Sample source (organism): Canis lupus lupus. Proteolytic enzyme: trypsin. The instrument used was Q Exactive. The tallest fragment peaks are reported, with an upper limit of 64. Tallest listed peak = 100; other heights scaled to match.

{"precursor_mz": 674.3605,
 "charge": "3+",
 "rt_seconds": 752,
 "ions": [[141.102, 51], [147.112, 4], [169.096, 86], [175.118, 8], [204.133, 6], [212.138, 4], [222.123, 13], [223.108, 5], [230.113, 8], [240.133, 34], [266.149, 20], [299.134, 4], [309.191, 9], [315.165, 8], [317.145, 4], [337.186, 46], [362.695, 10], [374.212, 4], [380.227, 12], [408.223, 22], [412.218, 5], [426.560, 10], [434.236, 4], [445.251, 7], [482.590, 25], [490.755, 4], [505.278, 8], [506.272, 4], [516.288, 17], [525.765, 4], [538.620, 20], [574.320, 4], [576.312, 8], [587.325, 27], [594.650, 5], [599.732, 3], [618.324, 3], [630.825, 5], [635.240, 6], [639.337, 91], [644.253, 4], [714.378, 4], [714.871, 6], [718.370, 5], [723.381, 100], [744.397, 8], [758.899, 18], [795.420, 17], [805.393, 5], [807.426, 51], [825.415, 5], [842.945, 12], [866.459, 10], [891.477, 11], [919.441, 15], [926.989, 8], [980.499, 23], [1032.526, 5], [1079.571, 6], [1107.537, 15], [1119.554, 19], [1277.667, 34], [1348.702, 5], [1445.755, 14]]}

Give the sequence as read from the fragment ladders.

The uncharged mass of the precursor at m/z 674.3605 (3+) is 2020.060 Da.

Start at 19.018 (water plus a proton) and follow the y series from the C-terminus:
y1 175.118: +156.100 = R
y? 374.212: +199.094 = possibly A + Q (order not shown)
y? 445.251: +71.039 = A
y? 516.288: +71.037 = A
y? 587.325: +71.037 = A
y? 795.420: +208.095 = possibly A + H (order not shown)
y? 866.459: +71.039 = A
y? 980.499: +114.040 = N
y? 1079.571: +99.072 = V
y? 1277.667: +198.096 = possibly P + T (order not shown)
y? 1348.702: +71.035 = A
y? 1445.755: +97.053 = P
From the end of the y ladder to the whole peptide (MH+): 575.31 = a gap (residues unknown)

Series: b; read from: N-terminus; start: a proton (1.007):
b2 169.096: +168.089 = possibly A + P (order not shown)
b3 240.133: +71.037 = A
b4 337.186: +97.053 = P
b5 408.223: +71.037 = A
b6 505.278: +97.055 = P
b7 576.312: +71.034 = A
b9 744.397: +168.085 = possibly A + P (order not shown)

That gives <gap 168.089>APAPAPA<gap 198.096>VNA<gap 208.095>AAA<gap 199.094>R; these steps do not settle the rest.

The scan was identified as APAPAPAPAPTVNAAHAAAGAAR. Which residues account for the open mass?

Gap 168.089 -> AP (168.090)
Gap 198.096 -> PT (198.100)
Gap 208.095 -> AH (208.096)
Gap 199.094 -> GAA (199.096)
Total: 2020.060 Da calculated, 2020.060 Da from the precursor.

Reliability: 99%
Annotated peaks:
141.102,a2
169.096,b2
175.118,y1
212.138,a3
222.123,b3-H2O
240.133,b3
266.149,internal-PAP
309.191,a4
315.165,internal-TVN
337.186,b4
362.695,y8++
374.212,y4
380.227,a5
408.223,b5
412.218,internal-PTVN
434.236,internal-PAPAP
445.251,y5
490.755,y11++
505.278,b6
516.288,y6
576.312,b7
587.325,y7
594.650,y20+++
618.324,y21+++
630.825,y14-NH3++
639.337,y14++
714.378,y16-H2O++
714.871,y16-NH3++
723.381,y16++
744.397,b9
758.899,y17++
795.420,y9
807.426,y18++
842.945,y19++
866.459,y10
891.477,y20++
926.989,y21++
980.499,y11
1079.571,y12
1277.667,y14
1348.702,y15
1445.755,y16